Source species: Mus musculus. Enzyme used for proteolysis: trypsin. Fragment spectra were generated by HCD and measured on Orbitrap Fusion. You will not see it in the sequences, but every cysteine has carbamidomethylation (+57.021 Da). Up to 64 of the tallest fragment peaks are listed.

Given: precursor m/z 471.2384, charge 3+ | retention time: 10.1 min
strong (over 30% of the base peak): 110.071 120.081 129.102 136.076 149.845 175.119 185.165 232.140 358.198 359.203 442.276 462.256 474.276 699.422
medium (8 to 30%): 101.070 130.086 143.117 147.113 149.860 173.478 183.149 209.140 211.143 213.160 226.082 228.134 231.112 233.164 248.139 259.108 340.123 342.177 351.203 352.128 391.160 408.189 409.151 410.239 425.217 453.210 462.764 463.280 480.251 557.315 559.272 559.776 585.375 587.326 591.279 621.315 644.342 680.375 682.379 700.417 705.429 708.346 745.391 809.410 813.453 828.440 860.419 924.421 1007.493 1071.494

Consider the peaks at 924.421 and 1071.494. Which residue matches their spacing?
The gap is 147.073, which matches phenylalanine (F), residue mass 147.068.

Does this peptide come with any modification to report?
Yes (oxidation on M8 and a diglycine remnant of ubiquitin on K9).

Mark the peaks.
175.12 y1
232.14 y2
474.28 y3
621.32 y4
708.35 y5
924.42 y7
1071.49 y8
213.16 b2
557.32 y4-CH4SO
745.39 y6-CH4SO
860.42 y7-CH4SO
1007.49 y8-CH4SO
185.17 a2
391.16 int QFD
101.07 imm. Q
120.08 imm. F

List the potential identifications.
LVQFDTSM[+15.9949]K[+114.0429]GR
Confidence: 0.99

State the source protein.
Mitochondrial amidoxime reducing component 2 (Mtarc2, Q922Q1), residues 179 to 189.

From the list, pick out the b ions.
b2.